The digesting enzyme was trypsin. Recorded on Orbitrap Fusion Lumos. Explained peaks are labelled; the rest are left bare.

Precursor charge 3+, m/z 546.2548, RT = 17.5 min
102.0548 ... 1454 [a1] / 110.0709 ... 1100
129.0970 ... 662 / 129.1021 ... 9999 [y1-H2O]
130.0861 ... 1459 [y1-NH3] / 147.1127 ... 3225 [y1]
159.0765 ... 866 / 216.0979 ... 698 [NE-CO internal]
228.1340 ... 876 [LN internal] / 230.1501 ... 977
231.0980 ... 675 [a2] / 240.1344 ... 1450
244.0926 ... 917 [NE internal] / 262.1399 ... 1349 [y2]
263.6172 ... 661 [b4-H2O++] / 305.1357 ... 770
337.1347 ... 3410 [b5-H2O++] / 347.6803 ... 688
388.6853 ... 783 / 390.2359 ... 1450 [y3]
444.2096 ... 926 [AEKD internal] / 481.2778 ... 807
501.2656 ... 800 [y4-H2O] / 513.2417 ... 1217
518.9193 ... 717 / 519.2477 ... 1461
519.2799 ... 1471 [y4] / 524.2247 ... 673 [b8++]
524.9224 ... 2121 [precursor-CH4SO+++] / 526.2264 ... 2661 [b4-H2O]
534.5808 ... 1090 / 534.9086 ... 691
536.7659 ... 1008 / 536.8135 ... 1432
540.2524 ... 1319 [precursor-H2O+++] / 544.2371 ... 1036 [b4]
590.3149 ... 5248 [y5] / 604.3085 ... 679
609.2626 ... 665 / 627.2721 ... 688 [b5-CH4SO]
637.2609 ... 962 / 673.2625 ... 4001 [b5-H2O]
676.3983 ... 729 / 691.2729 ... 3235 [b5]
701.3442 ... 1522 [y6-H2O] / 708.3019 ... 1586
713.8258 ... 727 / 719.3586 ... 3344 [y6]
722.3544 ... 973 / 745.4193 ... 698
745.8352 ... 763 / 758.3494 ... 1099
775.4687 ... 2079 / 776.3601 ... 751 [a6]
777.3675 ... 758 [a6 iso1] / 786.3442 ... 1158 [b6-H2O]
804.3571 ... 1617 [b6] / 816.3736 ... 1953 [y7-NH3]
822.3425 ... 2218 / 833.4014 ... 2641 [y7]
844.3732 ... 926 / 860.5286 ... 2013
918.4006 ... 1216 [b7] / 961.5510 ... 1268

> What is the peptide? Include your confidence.
EEREM[Oxidation]LNEAEKDK, probability 0.99